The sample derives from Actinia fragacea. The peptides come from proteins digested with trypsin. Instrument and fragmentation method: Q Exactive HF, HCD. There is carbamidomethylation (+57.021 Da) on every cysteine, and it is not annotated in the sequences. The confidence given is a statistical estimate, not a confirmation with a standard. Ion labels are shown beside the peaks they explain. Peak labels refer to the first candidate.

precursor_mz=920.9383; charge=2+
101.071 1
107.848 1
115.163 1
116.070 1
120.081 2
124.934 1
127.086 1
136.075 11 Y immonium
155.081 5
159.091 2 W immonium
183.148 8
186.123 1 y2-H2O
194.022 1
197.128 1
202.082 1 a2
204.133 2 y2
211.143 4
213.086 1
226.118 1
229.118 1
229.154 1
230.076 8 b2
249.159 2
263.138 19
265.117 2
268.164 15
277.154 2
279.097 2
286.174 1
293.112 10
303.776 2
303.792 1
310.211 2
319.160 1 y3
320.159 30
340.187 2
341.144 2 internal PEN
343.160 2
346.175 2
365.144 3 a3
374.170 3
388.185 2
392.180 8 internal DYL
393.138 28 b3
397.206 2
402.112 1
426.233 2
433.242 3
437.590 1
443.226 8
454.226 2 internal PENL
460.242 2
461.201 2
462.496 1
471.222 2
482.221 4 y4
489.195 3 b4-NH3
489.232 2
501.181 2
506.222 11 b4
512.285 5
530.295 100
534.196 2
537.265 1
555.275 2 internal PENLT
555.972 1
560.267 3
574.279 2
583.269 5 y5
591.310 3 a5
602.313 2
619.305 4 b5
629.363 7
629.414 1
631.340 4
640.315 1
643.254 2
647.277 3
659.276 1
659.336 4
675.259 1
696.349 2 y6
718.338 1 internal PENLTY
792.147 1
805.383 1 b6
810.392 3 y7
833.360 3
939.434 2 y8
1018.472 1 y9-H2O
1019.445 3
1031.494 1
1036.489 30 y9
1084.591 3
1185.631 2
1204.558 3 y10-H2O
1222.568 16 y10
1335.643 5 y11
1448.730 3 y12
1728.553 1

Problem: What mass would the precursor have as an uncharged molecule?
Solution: Mass (neutral) 1839.862 Da, computed as (m/z − 1.00728) × 2.

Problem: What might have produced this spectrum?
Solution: NDYLLWPENLTYDGK
Estimated probability: 0.99

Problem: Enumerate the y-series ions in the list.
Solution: y2, y3, y4, y5, y6, y7, y8, y9, y10, y11 and y12.

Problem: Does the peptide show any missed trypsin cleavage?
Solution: Count: 0.

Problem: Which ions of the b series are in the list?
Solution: b2, b3, b4, b5 and b6.